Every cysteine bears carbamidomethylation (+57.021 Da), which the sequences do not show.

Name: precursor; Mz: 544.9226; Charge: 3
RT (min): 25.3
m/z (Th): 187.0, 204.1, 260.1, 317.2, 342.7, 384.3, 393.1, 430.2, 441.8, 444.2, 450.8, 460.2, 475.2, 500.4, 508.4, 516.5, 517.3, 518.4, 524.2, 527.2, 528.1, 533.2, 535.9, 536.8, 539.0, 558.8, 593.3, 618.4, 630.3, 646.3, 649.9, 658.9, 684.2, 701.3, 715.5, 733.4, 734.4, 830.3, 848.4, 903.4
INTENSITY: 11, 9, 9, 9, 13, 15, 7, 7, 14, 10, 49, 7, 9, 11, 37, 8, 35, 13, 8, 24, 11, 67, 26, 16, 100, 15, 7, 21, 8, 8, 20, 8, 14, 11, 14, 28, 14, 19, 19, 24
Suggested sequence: LGHCTDTDDTSLLGK
Posterior probability: 99%
Other contenders: none
Molecular formula: C66H109N19O27S
Share of listed intensity explained: 74%
Cleavages seen: 9 of 14
Observed mass: 1631.746 Da
Specificity: one end was not made by the enzyme
Stretches of unproven order: L1-T5, G14-K15
Peaks accounted for: y2 (204.1), y3 (317.2), y4 (430.2), y5 (517.3), y6 (618.4), y7 (733.4), y8 (848.4), y9 2+ (475.2), y10 2+ (533.2), b6 (684.2), b6 2+ (342.7), b7 2+ (393.1), b8 2+ (450.8), b9 2+ (508.4), b10 2+ (558.8), b12 2+ (658.9), b13 2+ (715.5), y2-NH3 (187.0), b7-H2O 2+ (384.3), b8-H2O 2+ (441.8), b11-H2O 2+ (593.3), b12-H2O 2+ (649.9), precursor-H2O 3+ (539.0), y5 isotope (518.4), y7 isotope (734.4)

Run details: Synthetic tryptic peptide pools, 1 h LC gradient, Orbitrap Fusion Lumos, DDA with HCD, ion trap CID, ETD fragmentation methods. Conditions of this sample: run type: standard; material: synthetic tryptic peptide pool. How were the ions fragmented? By CID. Fragment masses are of low resolution, good to about 0.5 m/z. Sample: chemically synthesised peptides.